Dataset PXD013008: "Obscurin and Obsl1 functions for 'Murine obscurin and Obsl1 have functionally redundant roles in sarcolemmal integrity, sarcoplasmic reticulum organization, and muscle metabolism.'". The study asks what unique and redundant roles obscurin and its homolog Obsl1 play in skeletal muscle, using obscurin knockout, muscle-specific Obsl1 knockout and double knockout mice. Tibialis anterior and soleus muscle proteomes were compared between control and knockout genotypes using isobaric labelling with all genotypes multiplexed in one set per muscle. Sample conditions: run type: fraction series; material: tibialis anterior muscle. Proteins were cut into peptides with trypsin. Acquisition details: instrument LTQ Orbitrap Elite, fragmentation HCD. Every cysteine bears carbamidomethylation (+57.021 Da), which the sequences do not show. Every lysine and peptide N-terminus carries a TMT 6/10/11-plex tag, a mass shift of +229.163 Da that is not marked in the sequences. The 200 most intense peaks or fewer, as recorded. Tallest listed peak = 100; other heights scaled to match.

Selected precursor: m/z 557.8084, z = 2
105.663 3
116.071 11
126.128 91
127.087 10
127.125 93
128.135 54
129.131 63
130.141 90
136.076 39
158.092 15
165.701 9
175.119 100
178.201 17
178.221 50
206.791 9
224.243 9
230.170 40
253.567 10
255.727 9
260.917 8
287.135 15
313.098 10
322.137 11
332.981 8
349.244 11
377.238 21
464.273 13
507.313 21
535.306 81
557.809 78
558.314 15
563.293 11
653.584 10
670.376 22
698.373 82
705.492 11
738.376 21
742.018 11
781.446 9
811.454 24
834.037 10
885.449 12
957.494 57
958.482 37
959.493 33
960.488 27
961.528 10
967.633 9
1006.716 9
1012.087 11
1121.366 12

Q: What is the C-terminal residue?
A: R (arginine).

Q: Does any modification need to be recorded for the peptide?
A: No, none to report.

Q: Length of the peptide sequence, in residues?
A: Length: 7 residues.

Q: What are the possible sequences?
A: FSAYLER
Probability correct: 0.99
Not ruled out: n/a

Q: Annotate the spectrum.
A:
- y1, 175.119
- y6, 738.376
- b1, 377.238
- b2, 464.273
- b3, 535.306
- b4, 698.373
- b5, 811.454
- y1-NH3, 158.092
- y2-NH3, 287.135
- a1, 349.244
- a3, 507.313
- a4, 670.376
- precursor²⁺, 557.809
- internal SAY, 322.137
- imm(Y), 136.076
- tag ion, 230.170
- reporter, 126.128
- reporter, 127.125
- reporter, 128.135
- reporter, 129.131
- reporter, 130.141
- precursor²⁺ M+1, 558.314